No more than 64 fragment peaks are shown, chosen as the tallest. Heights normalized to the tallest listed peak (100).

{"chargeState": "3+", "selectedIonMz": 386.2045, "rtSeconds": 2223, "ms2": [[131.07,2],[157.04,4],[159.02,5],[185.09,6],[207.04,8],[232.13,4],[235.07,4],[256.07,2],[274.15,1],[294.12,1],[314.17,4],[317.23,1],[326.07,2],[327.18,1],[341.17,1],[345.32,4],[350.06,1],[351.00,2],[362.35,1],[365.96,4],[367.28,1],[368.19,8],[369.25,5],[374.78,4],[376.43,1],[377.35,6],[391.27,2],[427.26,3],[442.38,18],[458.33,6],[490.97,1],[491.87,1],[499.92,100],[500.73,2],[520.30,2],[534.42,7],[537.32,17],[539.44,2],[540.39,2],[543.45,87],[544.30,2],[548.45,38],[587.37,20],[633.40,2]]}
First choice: ASDIHIEPFK - 99%
Chemical formula: C53H81N13O16; Calculated mass: 1155.5924 Da; Mass error: -0.6 ppm; Explained intensity: 54%; Backbone bonds with an ion: 3 of 9; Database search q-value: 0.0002
Peaks accounted for: 499.92: y8^2; 543.45: y9^2; 442.38: y7^2; 159.02: b2; 131.07: a2

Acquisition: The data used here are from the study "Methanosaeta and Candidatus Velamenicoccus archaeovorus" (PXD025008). Conditions of this sample: run type: fraction series; organism: Methanosaeta and Candidatus Velamenicoccus archaeovorus (enrichment culture); material: cells; medium: methanogenic medium with limonene as carbon source; extract: 10 000 S pellet (10kS cells); fraction: gel slice 01. Protease: trypsin. Acquired on LTQ Orbitrap Velos with CID. Fragment m/z values are accurate only to about 0.5.